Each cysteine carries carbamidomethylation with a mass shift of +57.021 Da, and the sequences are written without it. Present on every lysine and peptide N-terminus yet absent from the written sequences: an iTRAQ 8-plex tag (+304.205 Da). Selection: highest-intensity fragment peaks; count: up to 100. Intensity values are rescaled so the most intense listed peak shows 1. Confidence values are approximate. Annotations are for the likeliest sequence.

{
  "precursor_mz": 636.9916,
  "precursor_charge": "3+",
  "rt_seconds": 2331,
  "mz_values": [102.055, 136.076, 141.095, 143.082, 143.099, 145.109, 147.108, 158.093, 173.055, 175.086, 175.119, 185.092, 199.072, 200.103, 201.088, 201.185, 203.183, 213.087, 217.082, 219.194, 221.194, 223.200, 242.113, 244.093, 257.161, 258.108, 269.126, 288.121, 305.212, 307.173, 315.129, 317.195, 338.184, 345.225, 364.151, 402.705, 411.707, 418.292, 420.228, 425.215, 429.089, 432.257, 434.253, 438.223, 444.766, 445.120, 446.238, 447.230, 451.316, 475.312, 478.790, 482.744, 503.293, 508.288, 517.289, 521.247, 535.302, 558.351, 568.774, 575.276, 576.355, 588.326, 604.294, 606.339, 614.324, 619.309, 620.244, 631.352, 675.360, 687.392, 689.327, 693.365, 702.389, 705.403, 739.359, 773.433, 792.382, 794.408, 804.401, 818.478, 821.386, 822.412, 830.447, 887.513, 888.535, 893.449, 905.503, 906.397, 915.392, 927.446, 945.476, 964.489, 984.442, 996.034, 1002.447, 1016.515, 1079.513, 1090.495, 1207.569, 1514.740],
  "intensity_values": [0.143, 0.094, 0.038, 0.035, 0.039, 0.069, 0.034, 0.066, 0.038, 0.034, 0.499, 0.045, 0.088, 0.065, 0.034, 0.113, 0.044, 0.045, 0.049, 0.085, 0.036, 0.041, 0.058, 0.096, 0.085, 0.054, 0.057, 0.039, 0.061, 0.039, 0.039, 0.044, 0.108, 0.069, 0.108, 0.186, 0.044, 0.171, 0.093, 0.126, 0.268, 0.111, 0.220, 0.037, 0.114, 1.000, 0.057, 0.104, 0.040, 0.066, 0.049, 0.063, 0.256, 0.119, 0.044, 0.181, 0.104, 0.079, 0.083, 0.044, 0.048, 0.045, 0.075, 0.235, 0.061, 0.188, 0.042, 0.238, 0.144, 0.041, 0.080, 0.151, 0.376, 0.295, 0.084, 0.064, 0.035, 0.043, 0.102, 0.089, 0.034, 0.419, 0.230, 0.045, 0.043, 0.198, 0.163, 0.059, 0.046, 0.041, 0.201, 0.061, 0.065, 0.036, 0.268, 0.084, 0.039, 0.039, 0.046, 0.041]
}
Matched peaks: {"immonium E": 102.055, "y1-NH3": 158.093, "y1": 175.119, "int GAA": 200.103, "int ADG": 244.093, "int AAD": 258.108, "int ASE": 288.121, "intact tag": 305.212, "y6-H2O²⁺": 307.173, "int AADG": 315.129, "y3": 345.225, "y4": 432.257, "b1": 434.253, "y5": 503.293, "b2-H2O": 517.289, "b2": 535.302, "b3-H2O": 588.326, "b3": 606.339, "y6-NH3": 614.324, "y6": 631.352, "b4-H2O": 675.360, "b4": 693.365, "y7": 702.389, "y8": 773.433, "a5": 794.408, "b5-H2O": 804.401, "b5": 822.412, "y9": 830.447, "b6": 893.449, "y10": 945.476, "b7": 964.489, "y11": 1016.515, "b8": 1079.513, "b10": 1207.569}
Hits:
#1 ETASEAADGAAQASGLR | firm
Formula: C70[13C]7H129N24[15N]O31; Monoisotopic mass: 1907.9492 Da; Precursor mass error: +2.0 ppm; Intensity explained: 43%; Backbone bonds with an ion: 15 of 16; From protein: Nucleoprotein TPR (Tpr, A0A8L2UNA6); Protein positions: 21-37; Neutral mass: 1907.953 Da

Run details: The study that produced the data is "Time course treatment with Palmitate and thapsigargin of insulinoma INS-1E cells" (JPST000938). Biological source: Rattus rattus. Conditions of this sample: material: INS-1E insulinoma cells; strain: INS-1E. The digest was prepared with trypsin. Fragmentation by HCD; spectra measured on LTQ Orbitrap Velos.